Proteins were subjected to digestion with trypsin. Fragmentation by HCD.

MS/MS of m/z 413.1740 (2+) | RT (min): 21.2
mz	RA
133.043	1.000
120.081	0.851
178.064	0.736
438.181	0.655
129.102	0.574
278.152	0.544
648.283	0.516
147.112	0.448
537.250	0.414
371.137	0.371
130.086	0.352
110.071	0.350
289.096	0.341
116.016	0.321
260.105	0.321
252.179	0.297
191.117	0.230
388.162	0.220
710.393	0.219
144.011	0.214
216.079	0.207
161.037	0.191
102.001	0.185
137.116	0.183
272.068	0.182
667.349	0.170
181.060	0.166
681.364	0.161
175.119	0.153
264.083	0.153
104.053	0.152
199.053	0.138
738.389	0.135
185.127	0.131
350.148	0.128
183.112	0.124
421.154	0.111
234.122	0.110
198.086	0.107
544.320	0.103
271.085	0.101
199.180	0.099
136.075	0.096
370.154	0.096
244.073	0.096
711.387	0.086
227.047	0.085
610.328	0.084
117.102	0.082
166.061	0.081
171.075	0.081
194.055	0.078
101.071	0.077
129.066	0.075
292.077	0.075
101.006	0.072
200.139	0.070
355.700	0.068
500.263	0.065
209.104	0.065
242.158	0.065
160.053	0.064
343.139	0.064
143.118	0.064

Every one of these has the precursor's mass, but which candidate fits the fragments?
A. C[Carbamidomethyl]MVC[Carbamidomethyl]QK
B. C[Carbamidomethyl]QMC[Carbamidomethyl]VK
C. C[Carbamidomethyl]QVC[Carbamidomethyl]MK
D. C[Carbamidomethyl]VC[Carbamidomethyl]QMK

The answer is C. How many b and y ions does each candidate match? 2 for A, 3 for B, 6 for C and 3 for D.

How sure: probable, 90%
Peak annotations: 133.04: a_1; 438.18: y_3; 129.10: y_1-H2O; 278.15: y_2; 648.28: y_5-NH3; 147.11: y_1; 537.25: y_4; 371.14: b_3-NH3; 130.09: y_1-NH3; 289.10: b_2; 388.16: b_3; 272.07: b_2-NH3; 104.05: imm. M; 421.15: y_3-NH3; 271.09: b_2-H2O; 370.15: b_3-H2O; 101.07: imm. Q